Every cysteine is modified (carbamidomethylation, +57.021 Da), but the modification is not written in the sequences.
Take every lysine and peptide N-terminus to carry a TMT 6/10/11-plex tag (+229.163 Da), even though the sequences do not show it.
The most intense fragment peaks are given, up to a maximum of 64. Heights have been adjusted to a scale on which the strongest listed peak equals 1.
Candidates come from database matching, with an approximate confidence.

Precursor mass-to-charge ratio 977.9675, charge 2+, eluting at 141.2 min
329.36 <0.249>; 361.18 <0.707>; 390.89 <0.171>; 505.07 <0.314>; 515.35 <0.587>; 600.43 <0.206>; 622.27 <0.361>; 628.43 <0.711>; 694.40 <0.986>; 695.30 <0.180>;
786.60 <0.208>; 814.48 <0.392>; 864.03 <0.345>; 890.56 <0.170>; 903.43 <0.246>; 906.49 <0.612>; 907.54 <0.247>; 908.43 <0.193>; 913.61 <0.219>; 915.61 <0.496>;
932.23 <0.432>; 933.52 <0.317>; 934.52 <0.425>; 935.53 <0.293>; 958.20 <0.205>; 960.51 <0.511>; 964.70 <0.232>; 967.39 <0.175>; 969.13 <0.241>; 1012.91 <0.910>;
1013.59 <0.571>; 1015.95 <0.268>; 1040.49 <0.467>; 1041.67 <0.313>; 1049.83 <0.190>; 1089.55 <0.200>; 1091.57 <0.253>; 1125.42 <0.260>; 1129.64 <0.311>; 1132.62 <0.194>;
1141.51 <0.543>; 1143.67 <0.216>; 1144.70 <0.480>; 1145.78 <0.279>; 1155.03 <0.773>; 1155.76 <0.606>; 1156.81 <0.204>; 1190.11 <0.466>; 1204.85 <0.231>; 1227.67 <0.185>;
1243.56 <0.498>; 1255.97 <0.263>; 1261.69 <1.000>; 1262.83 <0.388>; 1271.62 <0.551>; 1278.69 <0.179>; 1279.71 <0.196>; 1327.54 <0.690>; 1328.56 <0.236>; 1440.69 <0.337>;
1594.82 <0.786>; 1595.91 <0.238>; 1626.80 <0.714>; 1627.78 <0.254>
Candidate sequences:
#1 VWLWTACDFADGER	very strong
Elemental formula: C86[13C]4H128N21[15N]O25S | Monoisotopic mass: 1953.9246 Da | Precursor mass error: -2.1 ppm | Intensity explained: 44% | Backbone bonds with an ion: 7 of 13 | Protein match: E3 SUMO-protein ligase RanBP2 (RANBP2, P49792) | Taxon: Homo sapiens | Residues whose order the peaks leave open: A6-D8, F9-D11, G12-R14
Peak identities: 361.18: y3 | 694.40: y6 | 1040.49: y9 | 1141.51: y10 | 1327.54: y11 | 1440.69: y12 | 1626.80: y13 | 329.36: b1 | 515.35: b2 | 628.43: b3 | 814.48: b4 | 915.61: b5 | 1261.69: b8 | 1594.82: b11 | 600.43: a3 | 786.60: a4 | 969.13: precursor-H2O++ | 695.30: y6 iso1 | 1041.67: y9 iso1 | 1262.83: b8 iso1 | 1328.56: y11 iso1 | 1595.91: b11 iso1 | 1627.78: y13 iso1

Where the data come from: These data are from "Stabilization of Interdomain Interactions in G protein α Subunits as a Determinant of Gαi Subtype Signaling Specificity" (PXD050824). The sample originates from Homo sapiens. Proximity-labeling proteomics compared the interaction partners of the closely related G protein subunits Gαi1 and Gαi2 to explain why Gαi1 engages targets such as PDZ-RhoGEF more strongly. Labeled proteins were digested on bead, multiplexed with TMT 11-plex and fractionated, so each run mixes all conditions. Peptides were produced with trypsin as the protease. Spectra from Orbitrap Fusion, fragmentation method CID. Fragment tolerance: 0.5 m/z.